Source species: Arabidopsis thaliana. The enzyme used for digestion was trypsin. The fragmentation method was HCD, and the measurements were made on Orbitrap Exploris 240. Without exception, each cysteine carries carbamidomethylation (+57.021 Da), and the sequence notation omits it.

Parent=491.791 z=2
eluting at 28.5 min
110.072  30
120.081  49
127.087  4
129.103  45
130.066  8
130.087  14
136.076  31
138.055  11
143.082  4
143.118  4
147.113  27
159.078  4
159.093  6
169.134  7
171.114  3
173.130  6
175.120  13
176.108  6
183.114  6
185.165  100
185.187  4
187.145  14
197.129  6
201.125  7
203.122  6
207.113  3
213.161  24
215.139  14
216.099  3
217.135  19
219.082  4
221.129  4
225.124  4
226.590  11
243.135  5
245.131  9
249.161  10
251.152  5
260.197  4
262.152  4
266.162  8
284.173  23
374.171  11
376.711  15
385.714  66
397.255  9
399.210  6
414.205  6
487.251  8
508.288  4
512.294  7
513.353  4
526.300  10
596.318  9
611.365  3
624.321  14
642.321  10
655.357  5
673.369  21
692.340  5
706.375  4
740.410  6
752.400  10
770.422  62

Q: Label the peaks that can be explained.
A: 110.072 [Imm-H] | 120.081 [Imm-F] | 129.103 [y1-H2O+] | 130.087 [y1-NH3+] | 147.113 [y1+] | 169.134 [internal VP-CO] | 185.165 [a2+] | 197.129 [internal VP] | 213.161 [b2+] | 215.139 [internal EL-CO] | 217.135 [internal PF-CO] | 225.124 [internal EL-H2O] | 243.135 [internal EL] | 245.131 [internal PF] | 251.152 [internal LH] | 266.162 [y2-H2O+] | 284.173 [y2+] | 374.171 [internal PFE] | 376.711 [y6-H2O++] | 385.714 [y6++] | 397.255 [y3+] | 508.288 [y4-H2O+] | 526.300 [y4+] | 655.357 [y5-H2O+] | 673.369 [y5+] | 770.422 [y6+]

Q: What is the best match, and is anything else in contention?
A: IVPFELHK (confidence 99%)

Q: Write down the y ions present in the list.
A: y1, y2, y3, y4, y5 and y6.